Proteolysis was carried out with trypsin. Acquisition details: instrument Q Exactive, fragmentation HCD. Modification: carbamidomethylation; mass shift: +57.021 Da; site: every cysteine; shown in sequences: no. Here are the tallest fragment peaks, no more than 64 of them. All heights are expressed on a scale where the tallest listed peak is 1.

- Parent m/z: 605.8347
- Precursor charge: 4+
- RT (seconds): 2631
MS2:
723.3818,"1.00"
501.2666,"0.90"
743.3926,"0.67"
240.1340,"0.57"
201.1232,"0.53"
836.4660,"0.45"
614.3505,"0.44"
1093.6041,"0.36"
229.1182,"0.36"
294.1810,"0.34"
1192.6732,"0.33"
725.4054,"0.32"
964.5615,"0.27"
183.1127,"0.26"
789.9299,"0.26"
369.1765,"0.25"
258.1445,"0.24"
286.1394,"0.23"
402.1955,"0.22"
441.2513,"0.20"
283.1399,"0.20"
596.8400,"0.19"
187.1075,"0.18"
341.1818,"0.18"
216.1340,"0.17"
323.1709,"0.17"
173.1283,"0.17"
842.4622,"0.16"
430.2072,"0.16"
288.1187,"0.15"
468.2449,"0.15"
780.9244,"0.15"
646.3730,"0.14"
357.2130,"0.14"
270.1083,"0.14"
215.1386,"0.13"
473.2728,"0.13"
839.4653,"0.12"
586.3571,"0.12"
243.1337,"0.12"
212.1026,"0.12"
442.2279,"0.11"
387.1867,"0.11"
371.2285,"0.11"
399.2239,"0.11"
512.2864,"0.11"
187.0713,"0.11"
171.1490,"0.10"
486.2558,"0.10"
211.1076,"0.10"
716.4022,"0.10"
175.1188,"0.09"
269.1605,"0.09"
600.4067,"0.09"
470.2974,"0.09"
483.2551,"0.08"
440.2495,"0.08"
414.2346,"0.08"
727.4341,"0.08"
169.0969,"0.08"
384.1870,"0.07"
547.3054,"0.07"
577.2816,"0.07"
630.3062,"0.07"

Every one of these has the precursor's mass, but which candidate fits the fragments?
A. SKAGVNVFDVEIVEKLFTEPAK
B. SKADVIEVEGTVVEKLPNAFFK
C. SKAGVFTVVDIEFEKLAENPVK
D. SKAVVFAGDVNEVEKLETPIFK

Result: B, SKADVIEVEGTVVEKLPNAFFK.

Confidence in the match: high, 99%
Explained peaks: 173.1283 = internal TV-CO; 183.1127 = internal TV-H2O; 187.0713 = internal AD; 201.1232 = internal TV; 211.1076 = internal EV-H2O; 212.1026 = internal PN; 215.1386 = internal IE-CO; 216.1340 = b2; 229.1182 = internal EV; 240.1340 = internal EK-H2O; 243.1337 = internal IE; 258.1445 = internal EK; 269.1605 = b3-H2O; 270.1083 = internal EGT-H2O; 283.1399 = internal PNA; 286.1394 = internal ADV; 288.1187 = internal EGT; 294.1810 = y2; 357.2130 = internal VEK; 371.2285 = internal EKL; 384.1870 = b4-H2O; 387.1867 = internal VEGT; 399.2239 = internal ADVI; 402.1955 = b4; 414.2346 = internal KADV; 430.2072 = internal PNAF; 441.2513 = y3; 470.2974 = internal VEKL; 473.2728 = a5; 483.2551 = b5-H2O; 486.2558 = b9²⁺; 501.2666 = b5; 512.2864 = y4; 547.3054 = y9²⁺; 586.3571 = a6; 596.8400 = y10²⁺; 614.3505 = b6; 646.3730 = y11²⁺; 716.4022 = y13-H2O²⁺; 723.3818 = y6; 725.4054 = y13²⁺; 743.3926 = b7; 780.9244 = y14-H2O²⁺; 789.9299 = y14²⁺; 836.4660 = y7; 839.4653 = y15²⁺; 842.4622 = b8; 964.5615 = y8; 1093.6041 = y9; 1192.6732 = y10